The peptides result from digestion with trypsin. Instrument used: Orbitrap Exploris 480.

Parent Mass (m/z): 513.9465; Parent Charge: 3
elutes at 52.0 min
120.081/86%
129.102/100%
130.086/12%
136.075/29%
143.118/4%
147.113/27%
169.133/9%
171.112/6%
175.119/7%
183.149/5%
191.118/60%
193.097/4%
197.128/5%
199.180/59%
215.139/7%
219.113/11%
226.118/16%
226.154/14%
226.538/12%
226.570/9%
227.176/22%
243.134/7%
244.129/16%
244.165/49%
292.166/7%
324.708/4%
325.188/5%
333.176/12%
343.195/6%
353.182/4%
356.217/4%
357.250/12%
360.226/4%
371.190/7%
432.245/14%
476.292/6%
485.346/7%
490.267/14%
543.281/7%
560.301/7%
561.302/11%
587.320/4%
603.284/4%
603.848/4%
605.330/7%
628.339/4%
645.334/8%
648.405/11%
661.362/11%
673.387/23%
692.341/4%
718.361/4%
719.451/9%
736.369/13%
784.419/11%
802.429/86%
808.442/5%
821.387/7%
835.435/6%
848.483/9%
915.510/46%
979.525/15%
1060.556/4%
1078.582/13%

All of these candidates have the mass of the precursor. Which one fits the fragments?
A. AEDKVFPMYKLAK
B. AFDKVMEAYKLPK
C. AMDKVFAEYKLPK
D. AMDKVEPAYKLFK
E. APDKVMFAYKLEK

AFDKVMEAYKLPK, option B.

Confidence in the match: almost certain, 99%
Interpreted peaks: 120.081 = F immonium, 129.102 = y1-H2O, 130.086 = y1-NH3, 136.075 = Y immonium, 147.113 = y1, 191.118 = a2, 219.113 = b2, 226.154 = y2-H2O, 244.129 = int. DK, 244.165 = y2, 292.166 = int. YK, 324.708 = y5++, 343.195 = int. DKV, 357.250 = y3, 360.226 = y6++, 485.346 = y4, 490.267 = y8++, 561.302 = b5, 603.848 = y10++, 648.405 = y5, 661.362 = y11++, 692.341 = b6, 719.451 = y6, 821.387 = b7, 848.483 = y7, 979.525 = y8, 1078.582 = y9